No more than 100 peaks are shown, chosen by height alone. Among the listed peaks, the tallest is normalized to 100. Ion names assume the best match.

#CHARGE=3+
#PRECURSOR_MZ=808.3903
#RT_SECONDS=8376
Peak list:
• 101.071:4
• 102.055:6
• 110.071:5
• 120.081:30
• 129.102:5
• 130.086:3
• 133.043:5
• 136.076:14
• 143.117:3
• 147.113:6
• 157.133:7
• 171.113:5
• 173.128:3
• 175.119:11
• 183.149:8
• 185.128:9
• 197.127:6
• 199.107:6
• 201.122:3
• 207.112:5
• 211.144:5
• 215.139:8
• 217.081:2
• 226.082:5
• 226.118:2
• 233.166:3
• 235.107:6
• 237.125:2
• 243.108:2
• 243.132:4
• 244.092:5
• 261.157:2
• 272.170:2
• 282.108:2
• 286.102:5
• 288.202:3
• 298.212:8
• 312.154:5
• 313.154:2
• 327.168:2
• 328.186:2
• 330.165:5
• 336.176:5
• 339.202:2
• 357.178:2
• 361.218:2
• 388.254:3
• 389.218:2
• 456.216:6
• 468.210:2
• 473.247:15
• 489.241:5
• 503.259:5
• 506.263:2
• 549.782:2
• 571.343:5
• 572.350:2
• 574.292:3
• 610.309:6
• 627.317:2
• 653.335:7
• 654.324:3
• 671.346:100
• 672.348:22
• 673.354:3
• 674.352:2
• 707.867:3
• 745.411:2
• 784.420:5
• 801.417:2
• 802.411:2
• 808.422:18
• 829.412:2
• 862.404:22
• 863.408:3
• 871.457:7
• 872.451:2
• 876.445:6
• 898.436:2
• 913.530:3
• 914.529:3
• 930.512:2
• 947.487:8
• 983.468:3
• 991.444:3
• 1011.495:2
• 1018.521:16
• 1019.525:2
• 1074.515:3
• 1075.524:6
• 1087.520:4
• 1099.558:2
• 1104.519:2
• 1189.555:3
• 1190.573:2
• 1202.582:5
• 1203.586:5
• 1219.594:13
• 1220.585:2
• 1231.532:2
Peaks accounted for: 671.346: y6, 120.081: F immonium, 672.348: y6 M+1, 473.247: y4, 175.119: y1, 183.149: internal IP-CO, 653.335: y6-H2O, 871.457: y8, 199.107: internal PT, 102.055: E immonium, 235.107: internal FS, 456.216: y4-NH3, 336.176: y6++, 503.259: b4, 207.112: internal FS-CO, 133.043: C(cam) immonium, 171.113: internal PT-CO, 330.165: internal ESI, 211.144: internal IP, 312.154: internal ESI-H2O, 784.420: y7, 1087.520: y10, 101.071: Q immonium, 233.166: a2, 983.468: y9-NH3, 1189.555: b10, 574.292: y5, 173.128: internal SL-CO, 654.324: y6-NH3, 201.122: internal SL, 673.354: y6 M+2, 237.125: y4++, 226.118: internal PQ, 261.157: b2, 801.417: a7, 389.218: b3, 674.352: y6 M+3, 829.412: b7, 327.168: y6-H2O++, 243.108: internal QN, 217.081: internal SE, 898.436: b8-H2O, 361.218: a3
Sequence: FLQNPQTSLC[Carbamidomethyl]FSESIPTPSNR
Confidence: 0.99
Other candidates: none in contention
PTMs: carbamidomethylation on C10 | Formula: C105H163N29O35S | Calculated monoisotopic mass: 2422.1587 Da | Precursor mass error: -4.0 ppm | Share of listed intensity explained: 54% | Cleavages seen: 12 of 20

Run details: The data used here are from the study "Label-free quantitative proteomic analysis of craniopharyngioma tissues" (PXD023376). Sample organism: Homo sapiens. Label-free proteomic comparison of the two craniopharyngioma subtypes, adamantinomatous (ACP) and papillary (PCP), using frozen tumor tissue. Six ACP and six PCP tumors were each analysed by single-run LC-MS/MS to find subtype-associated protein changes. Frozen tumor tissue digested with trypsin; label-free nanoLC-MS/MS on Ultimate 3000 RSLC with EASY-Spray C18 50 cm column coupled to Q Exactive Plus, data-dependent top-15 HCD acquisition. Experimental condition: material: tumor tissue; clinical group: adamantinomatous craniopharyngioma. The sample was digested using trypsin. Tandem mass spectra were obtained on Q Exactive Plus by means of HCD fragmentation.